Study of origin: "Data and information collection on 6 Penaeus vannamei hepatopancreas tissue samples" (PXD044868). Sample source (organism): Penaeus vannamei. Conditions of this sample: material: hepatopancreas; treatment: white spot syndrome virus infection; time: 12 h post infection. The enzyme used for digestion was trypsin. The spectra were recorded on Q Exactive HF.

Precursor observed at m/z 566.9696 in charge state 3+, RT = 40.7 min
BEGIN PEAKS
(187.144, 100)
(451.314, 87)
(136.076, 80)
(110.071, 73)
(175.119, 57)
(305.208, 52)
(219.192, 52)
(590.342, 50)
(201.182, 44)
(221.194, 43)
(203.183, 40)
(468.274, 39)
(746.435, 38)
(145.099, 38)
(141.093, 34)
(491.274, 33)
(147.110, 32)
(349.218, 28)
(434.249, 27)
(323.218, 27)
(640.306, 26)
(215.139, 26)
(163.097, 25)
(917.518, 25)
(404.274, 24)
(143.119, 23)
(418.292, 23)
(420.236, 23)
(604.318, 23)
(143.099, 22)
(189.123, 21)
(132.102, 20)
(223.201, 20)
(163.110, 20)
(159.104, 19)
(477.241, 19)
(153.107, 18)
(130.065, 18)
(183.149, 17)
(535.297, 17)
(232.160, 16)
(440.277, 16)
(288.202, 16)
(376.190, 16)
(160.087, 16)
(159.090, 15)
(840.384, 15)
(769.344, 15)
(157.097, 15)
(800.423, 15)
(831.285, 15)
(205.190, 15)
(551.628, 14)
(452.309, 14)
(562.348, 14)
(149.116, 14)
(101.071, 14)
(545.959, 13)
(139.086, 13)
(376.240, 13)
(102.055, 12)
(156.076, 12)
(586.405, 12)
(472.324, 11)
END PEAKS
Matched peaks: y1 at 175.119 | y3++ at 160.087 | y4 at 376.190 | y5 at 477.241 | y6 at 640.306 | y7 at 769.344 | y8 at 840.384 | b1 at 420.236 | b2 at 491.274 | b3 at 590.342 | b5 at 746.435 | a3 at 562.348 | immonium E at 102.055 | immonium Y at 136.076
Peptide matches:
1. [iTRAQ8plex]-DAVVGLAEYTGSGR | 0.99
Modifications: an iTRAQ 8-plex tag on the N-terminus; Formula: C66[13C]7H119N20[15N]O25; Calculated monoisotopic mass: 1697.8891 Da; Mass error: -1.3 ppm; Intensity explained: 24%; Protein's organism: Penaeus vannamei; Order not fixed by the main ion series: V4-G5, S12-G13